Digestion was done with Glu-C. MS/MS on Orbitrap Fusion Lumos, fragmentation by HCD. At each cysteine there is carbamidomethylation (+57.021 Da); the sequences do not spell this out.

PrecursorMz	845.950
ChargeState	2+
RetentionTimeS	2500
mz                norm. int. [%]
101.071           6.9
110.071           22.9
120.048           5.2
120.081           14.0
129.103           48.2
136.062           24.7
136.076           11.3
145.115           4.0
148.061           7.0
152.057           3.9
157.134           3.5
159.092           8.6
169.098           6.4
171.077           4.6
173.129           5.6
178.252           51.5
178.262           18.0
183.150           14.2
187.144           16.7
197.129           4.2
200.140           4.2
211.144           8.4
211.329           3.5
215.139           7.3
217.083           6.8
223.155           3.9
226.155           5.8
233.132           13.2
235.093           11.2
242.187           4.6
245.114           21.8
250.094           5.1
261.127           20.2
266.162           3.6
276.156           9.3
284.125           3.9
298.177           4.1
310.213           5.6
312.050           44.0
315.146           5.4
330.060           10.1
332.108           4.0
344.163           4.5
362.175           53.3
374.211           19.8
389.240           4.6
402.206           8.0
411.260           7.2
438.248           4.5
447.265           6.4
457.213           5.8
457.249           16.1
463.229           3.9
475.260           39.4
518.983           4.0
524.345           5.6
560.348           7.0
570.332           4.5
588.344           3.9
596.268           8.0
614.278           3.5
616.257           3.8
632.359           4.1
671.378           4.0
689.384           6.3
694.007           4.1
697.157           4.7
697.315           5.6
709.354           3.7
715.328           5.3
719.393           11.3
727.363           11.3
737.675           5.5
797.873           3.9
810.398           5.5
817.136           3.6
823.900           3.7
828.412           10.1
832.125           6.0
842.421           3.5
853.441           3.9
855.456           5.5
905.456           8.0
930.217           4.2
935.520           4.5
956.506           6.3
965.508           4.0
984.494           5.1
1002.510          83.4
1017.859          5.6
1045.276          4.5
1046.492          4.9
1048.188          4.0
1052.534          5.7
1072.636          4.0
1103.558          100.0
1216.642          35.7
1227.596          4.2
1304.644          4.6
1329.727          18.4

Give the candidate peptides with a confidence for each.
TLM[Oxidation]LITPADSGSVLKE
How sure: 0.99

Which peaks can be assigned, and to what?
y11 = 1103.558, y10 = 1002.510, b3 = 362.175, b4 = 475.260, y12 = 1216.642, int LM[Oxidation]L = 374.211, y13 = 1329.727, a2 = 187.144, b4-H2O = 457.249, y7 = 719.393, y2 = 276.156, y9 = 905.456, b2 = 215.139, b4-CH4SO = 411.260, y1 = 148.061, a5 = 560.348, a4 = 447.265, b6 = 689.384, b5-CH4SO = 524.345, y10-H2O = 984.494, y3 = 389.240, b3-H2O = 344.163, b5-H2O = 570.332, b2-H2O = 197.129, y6 = 632.359, b3-CH4SO = 298.177, b6-H2O = 671.378, b5 = 588.344, int PAD = 284.125

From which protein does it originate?
Band 4.1-like protein 5 (EPB41L5, Q9HCM4), residues 615 to 630.

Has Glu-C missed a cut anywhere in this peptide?
The peptide contains none.

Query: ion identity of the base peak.
The ion observed at m/z 1103.558 is y11. It represents the last 11 residues (TPADSGSVLKE), charge 1+.

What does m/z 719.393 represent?
m/z 719.393 is due to y7, that is, the last 7 residues (SGSVLKE), charge 1+.